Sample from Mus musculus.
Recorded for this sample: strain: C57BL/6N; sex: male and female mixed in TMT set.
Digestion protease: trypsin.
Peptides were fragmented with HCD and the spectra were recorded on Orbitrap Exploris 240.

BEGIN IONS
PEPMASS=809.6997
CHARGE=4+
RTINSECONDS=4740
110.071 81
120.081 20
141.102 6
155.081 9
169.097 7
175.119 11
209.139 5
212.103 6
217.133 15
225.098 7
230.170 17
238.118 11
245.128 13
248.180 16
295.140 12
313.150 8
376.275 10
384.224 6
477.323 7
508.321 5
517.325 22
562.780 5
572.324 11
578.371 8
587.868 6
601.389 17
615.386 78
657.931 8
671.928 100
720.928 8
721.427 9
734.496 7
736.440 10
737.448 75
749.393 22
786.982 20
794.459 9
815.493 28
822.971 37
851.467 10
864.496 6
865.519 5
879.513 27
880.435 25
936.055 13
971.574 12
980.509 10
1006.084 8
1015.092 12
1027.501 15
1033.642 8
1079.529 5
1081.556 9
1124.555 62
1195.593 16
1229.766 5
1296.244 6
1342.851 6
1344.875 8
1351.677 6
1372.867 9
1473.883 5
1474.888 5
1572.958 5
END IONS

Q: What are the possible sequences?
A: {"(tmt)-FK(tmt)PTTPVIMVGPGTGVAPFMGFIQER": "99%"}

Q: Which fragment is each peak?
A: 175.12 -> y1 | 749.39 -> y6 | 880.44 -> y7 | 1027.50 -> y8 | 1124.56 -> y9 | 562.78 -> y9^2+ | 1195.59 -> y10 | 1351.68 -> y12 | 734.50 -> b2 | 1033.64 -> b5 | 517.33 -> b5^2+ | 1229.77 -> b7 | 615.39 -> b7^2+ | 1342.85 -> b8 | 671.93 -> b8^2+ | 1473.88 -> b9 | 737.45 -> b9^2+ | 1572.96 -> b10 | 786.98 -> b10^2+ | 815.49 -> b11^2+ | 508.32 -> b5-18^2+ | 141.10 -> int. AP-28 | 155.08 -> int. GP | 169.10 -> int. AP | 212.10 -> int. GPG | 217.13 -> int. PF-28 | 245.13 -> int. PF | 313.15 -> int. GPGT | 120.08 -> immonium F | 230.17 -> whole tag | 1474.89 -> b9 13C

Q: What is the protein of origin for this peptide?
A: NADPH--cytochrome P450 reductase (Por, P37040), residues 522 to 547.

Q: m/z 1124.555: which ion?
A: Assignment for m/z 1124.555: y9, i.e. the last 9 residues (PFMGFIQER), charge 1+.